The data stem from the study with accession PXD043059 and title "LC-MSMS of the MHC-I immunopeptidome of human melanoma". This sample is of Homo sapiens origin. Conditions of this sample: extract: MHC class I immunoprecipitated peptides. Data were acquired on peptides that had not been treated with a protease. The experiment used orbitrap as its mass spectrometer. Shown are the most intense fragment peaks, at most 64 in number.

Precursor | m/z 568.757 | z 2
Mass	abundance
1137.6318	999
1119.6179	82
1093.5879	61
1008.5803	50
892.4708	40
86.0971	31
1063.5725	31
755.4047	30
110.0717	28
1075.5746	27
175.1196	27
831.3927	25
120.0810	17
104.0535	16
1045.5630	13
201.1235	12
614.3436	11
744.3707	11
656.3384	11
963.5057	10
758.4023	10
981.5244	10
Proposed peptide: SSMSSTFFSR
Conf.: fairly confident, 90%
Other contenders: -
Calculated monoisotopic mass: 1135.4968 Da | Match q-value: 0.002 | From protein: E3 ubiquitin-protein ligase MARCHF7 (MARCHF7, Q9H992) | Residues: 288-297 | Organism: Homo sapiens | Stretches of unproven order: S1-M3, S5-S9
Annotation: 104.05 (imm M) | 120.08 (imm F) | 175.12 (y1) | 744.37 (y6) | 831.39 (y7)